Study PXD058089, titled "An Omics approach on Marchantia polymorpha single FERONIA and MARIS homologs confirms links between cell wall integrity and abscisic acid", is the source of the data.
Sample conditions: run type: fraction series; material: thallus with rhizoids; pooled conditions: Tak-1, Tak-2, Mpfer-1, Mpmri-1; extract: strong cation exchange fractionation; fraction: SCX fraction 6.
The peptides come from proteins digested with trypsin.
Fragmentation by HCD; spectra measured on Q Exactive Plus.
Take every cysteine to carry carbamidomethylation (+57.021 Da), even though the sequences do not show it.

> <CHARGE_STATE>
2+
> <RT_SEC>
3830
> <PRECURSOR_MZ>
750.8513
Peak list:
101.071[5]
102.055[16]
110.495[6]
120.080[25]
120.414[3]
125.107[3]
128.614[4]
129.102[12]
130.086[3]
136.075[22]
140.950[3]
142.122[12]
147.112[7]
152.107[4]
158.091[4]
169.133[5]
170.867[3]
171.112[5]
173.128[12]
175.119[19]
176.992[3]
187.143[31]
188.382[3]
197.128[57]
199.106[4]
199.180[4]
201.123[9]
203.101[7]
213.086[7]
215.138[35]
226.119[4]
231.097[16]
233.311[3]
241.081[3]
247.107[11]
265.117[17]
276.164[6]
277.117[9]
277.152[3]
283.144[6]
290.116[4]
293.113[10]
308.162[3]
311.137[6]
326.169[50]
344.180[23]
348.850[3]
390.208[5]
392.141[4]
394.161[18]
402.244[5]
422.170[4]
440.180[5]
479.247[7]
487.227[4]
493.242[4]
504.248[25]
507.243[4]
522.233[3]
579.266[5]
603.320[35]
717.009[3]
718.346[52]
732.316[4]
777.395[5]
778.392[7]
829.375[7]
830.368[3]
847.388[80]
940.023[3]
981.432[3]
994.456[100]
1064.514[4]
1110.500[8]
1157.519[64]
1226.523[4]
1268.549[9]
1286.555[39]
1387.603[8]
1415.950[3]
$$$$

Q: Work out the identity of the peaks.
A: E immonium at 102.055, F immonium at 120.080, Y immonium at 136.075, y1-NH3 at 158.091, y1 at 175.119, a2 at 187.143, b2-H2O at 197.128, internal TE-CO at 203.101, internal TE-H2O at 213.086, b2 at 215.138, internal TE at 231.097, internal EY-CO at 265.117, y2 at 276.164, internal FE at 277.117, internal YF-CO at 283.144, internal EY at 293.113, internal YF at 311.137, b3-H2O at 326.169, b3 at 344.180, y3 at 390.208, internal FED at 392.141, internal TEY at 394.161, internal EYF-H2O at 422.170, internal EYF at 440.180, a4 at 479.247, y4-NH3 at 487.227, y4 at 504.248, b4 at 507.243, y9^2+ at 579.266, y5 at 603.320, y6 at 718.346, y7-H2O at 829.375, y7-NH3 at 830.368, y7 at 847.388, y8 at 994.456, y9 at 1157.519, y10-H2O at 1268.549, y10 at 1286.555, y11 at 1387.603

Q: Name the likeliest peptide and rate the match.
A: LTEYFEDVNNTR
Match confidence: confident, 99%
Next best: n/a

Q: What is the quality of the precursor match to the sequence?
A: The mass error is -0.8 ppm, as the calculated m/z is 750.8519.

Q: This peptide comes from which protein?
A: Exocyst complex component Sec6 (Mp_1g20220, A0AAF6AS71), residues 172 to 183; number of other genes with the same peptide: 1.

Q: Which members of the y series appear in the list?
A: y1, y2, y3, y4, y5, y6, y7, y8, y9, y10 and y11.